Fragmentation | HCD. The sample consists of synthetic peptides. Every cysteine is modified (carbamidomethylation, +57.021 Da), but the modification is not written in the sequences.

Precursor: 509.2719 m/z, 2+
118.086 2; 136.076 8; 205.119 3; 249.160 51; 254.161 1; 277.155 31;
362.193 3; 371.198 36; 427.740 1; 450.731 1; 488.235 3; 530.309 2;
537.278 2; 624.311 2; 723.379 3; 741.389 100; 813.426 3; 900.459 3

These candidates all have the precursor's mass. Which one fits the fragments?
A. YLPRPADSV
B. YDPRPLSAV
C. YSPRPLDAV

Answer A: YLPRPADSV. Matches (b and y ions) = 11 for A, 4 for B and 4 for C.

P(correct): 0.99
What each peak is: 118.086 -> y1, 136.076 -> imm(Y), 205.119 -> y2, 249.160 -> a2, 254.161 -> internal-PR, 277.155 -> b2, 362.193 -> y7-H2O^2+, 371.198 -> y7^2+, 427.740 -> y8^2+, 450.731 -> b8^2+, 488.235 -> y5, 530.309 -> b4, 537.278 -> internal-PRPAD, 624.311 -> internal-PRPADS, 723.379 -> y7-H2O, 741.389 -> y7, 813.426 -> b7, 900.459 -> b8